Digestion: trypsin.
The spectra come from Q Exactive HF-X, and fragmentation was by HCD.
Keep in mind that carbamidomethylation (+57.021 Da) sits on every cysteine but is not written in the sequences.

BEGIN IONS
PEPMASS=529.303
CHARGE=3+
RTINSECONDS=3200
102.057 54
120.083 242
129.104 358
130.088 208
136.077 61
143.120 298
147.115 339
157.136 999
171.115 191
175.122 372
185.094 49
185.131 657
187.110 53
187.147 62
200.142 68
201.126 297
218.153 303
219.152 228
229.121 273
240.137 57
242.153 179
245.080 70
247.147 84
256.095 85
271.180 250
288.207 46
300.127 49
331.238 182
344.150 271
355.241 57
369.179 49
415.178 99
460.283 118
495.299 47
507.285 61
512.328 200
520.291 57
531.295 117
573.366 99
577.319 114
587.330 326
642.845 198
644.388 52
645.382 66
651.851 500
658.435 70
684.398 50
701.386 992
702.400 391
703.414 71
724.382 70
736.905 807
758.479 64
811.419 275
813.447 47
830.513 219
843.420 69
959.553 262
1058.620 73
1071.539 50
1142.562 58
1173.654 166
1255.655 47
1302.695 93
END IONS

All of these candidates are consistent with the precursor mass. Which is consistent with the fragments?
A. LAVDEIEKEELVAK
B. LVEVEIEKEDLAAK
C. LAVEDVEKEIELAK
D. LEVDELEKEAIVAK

Answer C: LAVEDVEKEIELAK. The number of matched b and y ions is 8 for A, 3 for B, 16 for C and 4 for D.

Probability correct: 99%
Peak assignments: 157.136 (a2) | 701.386 (y12(2+)) | 736.905 (y13(2+)) | 185.131 (b2) | 651.851 (y11(2+)) | 129.104 (y1-H2O) | 147.115 (y1) | 587.330 (y10(2+)) | 218.153 (y2) | 143.120 (internal-AV-CO) | 201.126 (y2-NH3) | 229.121 (internal-VE) | 344.150 (internal-VED) | 959.553 (y8) | 830.513 (y7) | 130.088 (y1-NH3) | 642.845 (y11-H2O(2+)) | 171.115 (internal-AV) | 331.238 (y3) | 1173.654 (y10) | 460.283 (y4) | 573.366 (y5) | 1302.695 (y11) | 1058.620 (y9) | 245.080 (internal-ED) | 200.142 (y2-H2O) | 102.057 (imm(E)) | 684.398 (y6-H2O) | 1255.655 (b11)
Probable second peptide in the scan: VFSFGPTFR/2 at m/z 529.29, with 175.122 (y1) | 247.147 (b2) | 520.291 (y4) | 577.319 (y5) | 724.382 (y6) | 811.419 (y7)